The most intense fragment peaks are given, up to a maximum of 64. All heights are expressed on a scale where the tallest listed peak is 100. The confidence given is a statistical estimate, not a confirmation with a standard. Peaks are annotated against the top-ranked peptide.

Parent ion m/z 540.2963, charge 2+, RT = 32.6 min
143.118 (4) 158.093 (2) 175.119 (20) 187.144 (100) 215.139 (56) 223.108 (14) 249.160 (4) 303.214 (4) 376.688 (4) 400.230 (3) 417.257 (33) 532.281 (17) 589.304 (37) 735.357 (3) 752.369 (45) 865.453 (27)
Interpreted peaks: 187.144 (a2+) | 215.139 (b2+) | 752.369 (y6+) | 589.304 (y5+) | 417.257 (y3+) | 865.453 (y7+) | 175.119 (y1+) | 532.281 (y4+) | 303.214 (y2+) | 376.688 (y6++) | 400.230 (y3-NH3+) | 158.093 (y1-NH3+)
Putative IDs:
1. TLIYGDNKR | 0.99
Modifications: none; Molecular formula: C47H78N14O15; Error: +0.9 ppm; Intensity explained: 93%; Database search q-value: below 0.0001; Protein match: Immmunoglobulin lambda light chain variable region (IGL, A0A0A1E470); Location: 67-75; Stretches of unproven order: T1-L2

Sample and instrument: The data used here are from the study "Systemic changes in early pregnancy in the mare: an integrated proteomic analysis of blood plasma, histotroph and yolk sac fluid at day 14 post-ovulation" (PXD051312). The sample under study is from Equus caballus. Protease used: trypsin. For these spectra the fragmentation method was HCD.